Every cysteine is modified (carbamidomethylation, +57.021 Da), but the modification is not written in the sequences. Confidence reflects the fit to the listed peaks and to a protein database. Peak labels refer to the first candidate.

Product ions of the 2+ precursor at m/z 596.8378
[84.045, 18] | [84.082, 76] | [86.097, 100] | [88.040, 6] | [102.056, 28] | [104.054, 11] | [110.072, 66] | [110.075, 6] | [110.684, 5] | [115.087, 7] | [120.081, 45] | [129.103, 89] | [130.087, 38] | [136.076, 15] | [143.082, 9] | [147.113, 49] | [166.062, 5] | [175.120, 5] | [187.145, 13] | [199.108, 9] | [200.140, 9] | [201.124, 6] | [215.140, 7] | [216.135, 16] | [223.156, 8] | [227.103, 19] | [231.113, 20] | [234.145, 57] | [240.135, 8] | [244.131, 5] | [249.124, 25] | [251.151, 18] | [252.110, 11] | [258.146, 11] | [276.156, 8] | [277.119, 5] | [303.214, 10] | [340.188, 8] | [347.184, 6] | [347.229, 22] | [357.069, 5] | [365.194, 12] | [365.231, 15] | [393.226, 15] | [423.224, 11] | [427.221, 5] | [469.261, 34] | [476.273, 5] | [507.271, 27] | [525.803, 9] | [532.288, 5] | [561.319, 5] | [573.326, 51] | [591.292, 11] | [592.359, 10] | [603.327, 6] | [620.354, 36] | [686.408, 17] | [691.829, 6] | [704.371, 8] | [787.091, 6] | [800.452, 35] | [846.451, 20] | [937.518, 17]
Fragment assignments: 147.11: y(1) +K | 234.15: y(2) +S | 347.23: y(3) +I | 476.27: y(4) +E | 573.33: y(5) +P | 686.41: y(6) +L | 800.45: y(7) +N | 937.52: y(8) +H | 469.26: y(8) 2+ | 525.80: y(9) 2+ +L | 561.32: y(10) 2+ +A | 143.08: b(2) +AA | 393.23: b(4) +LH | 507.27: b(5) +N | 620.35: b(6) +L | 846.45: b(8) +PE | 129.10: y(1)-H2O | 130.09: y(1)-NH3 | 216.14: y(2)-H2O | 603.33: b(6)-NH3 | 115.09: a(2) | 365.23: a(4) | 592.36: a(6) | 199.11: int(PE-CO) | 201.12: int(IS) | 223.16: int(LH-CO) | 227.10: int(PE) | 251.15: int(LH) | 252.11: int(HN) | 340.19: int(LPE) | 365.19: int(LHN) | 427.22: int(PEIS) | 84.05: E-H2O immonium | 84.08: K-NH3 immonium | 86.10: L/I immonium | 102.06: E immonium | 110.07: H immonium
ID: AALHNLPEISK
Probability correct: 0.99
Not ruled out: none close
Chemical formula: C53H89N15O16
Matched intensity: 78%
Order not fixed by the main ion series: none

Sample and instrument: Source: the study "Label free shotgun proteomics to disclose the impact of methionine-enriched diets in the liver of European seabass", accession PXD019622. Source organism: Dicentrarchus labrax. Protease used: trypsin. Measurements were performed with Q Exactive as the instrument.